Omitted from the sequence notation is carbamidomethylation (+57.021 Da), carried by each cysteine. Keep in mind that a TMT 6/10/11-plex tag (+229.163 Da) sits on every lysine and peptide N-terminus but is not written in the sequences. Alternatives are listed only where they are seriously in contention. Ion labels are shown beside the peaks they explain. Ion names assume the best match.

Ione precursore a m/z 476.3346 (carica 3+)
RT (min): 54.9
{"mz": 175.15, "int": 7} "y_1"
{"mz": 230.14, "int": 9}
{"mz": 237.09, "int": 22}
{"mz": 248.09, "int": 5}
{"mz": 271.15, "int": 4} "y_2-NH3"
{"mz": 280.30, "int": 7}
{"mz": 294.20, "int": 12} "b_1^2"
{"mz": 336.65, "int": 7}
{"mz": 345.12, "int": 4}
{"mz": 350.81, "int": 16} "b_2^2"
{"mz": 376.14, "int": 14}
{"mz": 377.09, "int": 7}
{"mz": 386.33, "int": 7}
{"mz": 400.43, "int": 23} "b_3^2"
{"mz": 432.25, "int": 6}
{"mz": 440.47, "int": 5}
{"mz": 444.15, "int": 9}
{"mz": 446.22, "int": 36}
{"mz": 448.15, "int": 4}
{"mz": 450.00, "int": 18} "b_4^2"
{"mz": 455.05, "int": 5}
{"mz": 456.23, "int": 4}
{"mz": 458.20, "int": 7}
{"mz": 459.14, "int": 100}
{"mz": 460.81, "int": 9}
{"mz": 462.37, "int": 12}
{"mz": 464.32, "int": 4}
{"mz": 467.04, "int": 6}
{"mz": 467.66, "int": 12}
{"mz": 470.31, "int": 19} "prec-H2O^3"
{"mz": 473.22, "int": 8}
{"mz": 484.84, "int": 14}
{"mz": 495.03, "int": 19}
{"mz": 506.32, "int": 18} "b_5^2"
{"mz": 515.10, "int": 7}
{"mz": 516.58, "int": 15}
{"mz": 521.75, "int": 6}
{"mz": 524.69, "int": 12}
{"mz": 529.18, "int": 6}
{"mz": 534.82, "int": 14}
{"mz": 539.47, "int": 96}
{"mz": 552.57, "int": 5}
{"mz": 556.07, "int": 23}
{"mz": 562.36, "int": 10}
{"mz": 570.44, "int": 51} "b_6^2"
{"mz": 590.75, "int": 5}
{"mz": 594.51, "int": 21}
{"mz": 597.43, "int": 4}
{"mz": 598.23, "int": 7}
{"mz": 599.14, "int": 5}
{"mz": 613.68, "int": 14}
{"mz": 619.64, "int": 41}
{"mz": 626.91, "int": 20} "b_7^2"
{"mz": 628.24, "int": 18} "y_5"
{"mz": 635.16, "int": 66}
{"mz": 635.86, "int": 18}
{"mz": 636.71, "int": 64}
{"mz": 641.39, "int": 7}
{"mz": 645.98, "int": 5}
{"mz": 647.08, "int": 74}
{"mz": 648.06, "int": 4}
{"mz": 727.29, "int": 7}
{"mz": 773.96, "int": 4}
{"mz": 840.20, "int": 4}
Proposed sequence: KLVVLQLR
Confidence: very high, 99%
Could also be: n/a
Precursor mass error: +1.3 ppm | Bonds covered: 7 of 7 | Protein: Proteasome assembly chaperone 2 (Psmg2, Q9EST4) | Residues: 84-91 | Taxon: Mus musculus

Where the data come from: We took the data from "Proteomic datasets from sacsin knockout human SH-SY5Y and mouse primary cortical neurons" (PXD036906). The material is from Mus musculus. Protease: trypsin. Acquired with CID fragmentation. Fragment m/z values are accurate only to about 0.5.